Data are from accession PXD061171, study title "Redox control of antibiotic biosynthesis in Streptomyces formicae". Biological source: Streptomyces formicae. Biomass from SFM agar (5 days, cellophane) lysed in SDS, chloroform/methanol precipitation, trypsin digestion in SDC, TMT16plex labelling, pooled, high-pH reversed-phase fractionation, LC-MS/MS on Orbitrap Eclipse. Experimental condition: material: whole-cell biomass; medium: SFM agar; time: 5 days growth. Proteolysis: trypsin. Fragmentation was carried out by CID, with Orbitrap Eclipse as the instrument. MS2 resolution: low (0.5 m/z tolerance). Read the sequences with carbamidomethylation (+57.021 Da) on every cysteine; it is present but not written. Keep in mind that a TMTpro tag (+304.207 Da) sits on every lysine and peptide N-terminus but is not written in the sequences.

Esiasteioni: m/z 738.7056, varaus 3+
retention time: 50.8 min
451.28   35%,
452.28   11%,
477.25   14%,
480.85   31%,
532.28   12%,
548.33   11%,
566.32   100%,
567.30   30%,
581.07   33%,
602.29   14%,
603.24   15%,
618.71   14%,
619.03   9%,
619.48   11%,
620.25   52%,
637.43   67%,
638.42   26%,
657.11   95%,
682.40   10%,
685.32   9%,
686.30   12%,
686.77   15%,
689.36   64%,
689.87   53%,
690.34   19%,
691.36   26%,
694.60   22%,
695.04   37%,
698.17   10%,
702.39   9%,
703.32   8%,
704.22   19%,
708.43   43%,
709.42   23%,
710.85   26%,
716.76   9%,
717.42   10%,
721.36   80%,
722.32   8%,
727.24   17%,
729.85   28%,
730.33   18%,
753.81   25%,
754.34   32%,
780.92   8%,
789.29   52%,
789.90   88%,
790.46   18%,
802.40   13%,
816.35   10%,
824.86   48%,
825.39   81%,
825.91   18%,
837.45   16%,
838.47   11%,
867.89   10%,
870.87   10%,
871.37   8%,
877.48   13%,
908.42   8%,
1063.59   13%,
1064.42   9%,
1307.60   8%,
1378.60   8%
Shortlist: {"GETVDADADQAEAADK": 0.99}
Molecular formula: C79[13C]14H150N20[15N]4O37
Calculated mass: 2213.0945 Da
Precursor error: +0.2 ppm
Cleavages seen: 9 of 15
Source protein: Protein GrpE (grpE, A0A291QC18)
Position in protein: 210-225
Organism: Streptomyces formicae
Order not fixed by the main ion series: G1-V4, D5-A6, D7-A8, D9-Q10
Labelled peaks: 451.28 = y1, 452.28 = y1 13C, 532.28 = b8++, 548.33 = y2-H2O, 566.32 = y2, 567.30 = y2 13C, 637.43 = y3, 638.42 = y3 13C, 689.36 = b11++, 691.36 = b4, 708.43 = y4, 709.42 = y4 13C, 754.34 = b12++, 789.29 = b13++, 824.86 = b14++, 837.45 = y5, 877.48 = b6, 908.42 = y6, 1063.59 = b8, 1064.42 = b8 13C